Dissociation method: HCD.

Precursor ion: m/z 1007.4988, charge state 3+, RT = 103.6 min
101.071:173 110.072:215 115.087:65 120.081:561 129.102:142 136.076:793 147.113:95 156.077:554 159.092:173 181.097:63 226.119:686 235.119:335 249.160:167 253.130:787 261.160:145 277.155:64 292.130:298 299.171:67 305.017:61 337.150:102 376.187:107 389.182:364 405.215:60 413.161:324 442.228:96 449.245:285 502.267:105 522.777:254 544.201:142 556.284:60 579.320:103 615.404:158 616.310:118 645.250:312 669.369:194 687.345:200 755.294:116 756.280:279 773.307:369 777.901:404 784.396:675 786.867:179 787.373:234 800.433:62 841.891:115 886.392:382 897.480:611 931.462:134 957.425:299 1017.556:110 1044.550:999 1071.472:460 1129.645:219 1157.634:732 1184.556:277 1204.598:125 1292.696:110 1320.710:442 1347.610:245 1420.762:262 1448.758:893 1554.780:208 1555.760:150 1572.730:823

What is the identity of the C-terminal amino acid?
Histidine, i.e. H.

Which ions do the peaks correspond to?
156.077 y1, 253.130 y2, 413.161 y3, 544.201 y4, 645.250 y5, 773.307 y6, 886.392 y7, 957.425 y8, 1071.472 y9, 1184.556 y10, 1347.610 y11, 1572.730 y13, 786.867 y13^2, 556.284 b5, 669.369 b6, 784.396 b7, 897.480 b8, 449.245 b8^2, 1044.550 b9, 522.777 b9^2, 1157.634 b10, 579.320 b10^2, 1448.758 b12, 235.119 y2-H2O, 755.294 y6-H2O, 756.280 y6-NH3, 841.891 y14-H2O^2, 1129.645 a10, 1420.762 a12, 226.119 QP internal, 249.160 LY-CO internal, 261.160 LF internal, 277.155 LY internal, 292.130 YQ internal, 299.171 LNA internal, 376.187 DLF internal, 389.182 YQP internal, 405.215 LYQ internal, 502.267 LYQP internal, 616.310 PQYLN internal, 687.345 PQYLNA internal, 101.071 Q immonium, 110.072 H immonium, 120.081 F immonium, 136.076 Y immonium, 787.373 y13^2 M+1

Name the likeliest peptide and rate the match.
GRDNIIDLFLYQPQYLNAIQTMC[+57.0215]PH, probability 99%

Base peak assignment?
mz=1044.550; ion=b9; description=the first 9 residues (GRDNIIDLF), charge 1+

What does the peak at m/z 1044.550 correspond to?
The peak at m/z 1044.550 is b9: the first 9 residues (GRDNIIDLF), charge 1+.

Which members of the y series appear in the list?
y1, y2, y3, y4, y5, y6, y7, y8, y9, y10, y11 and y13.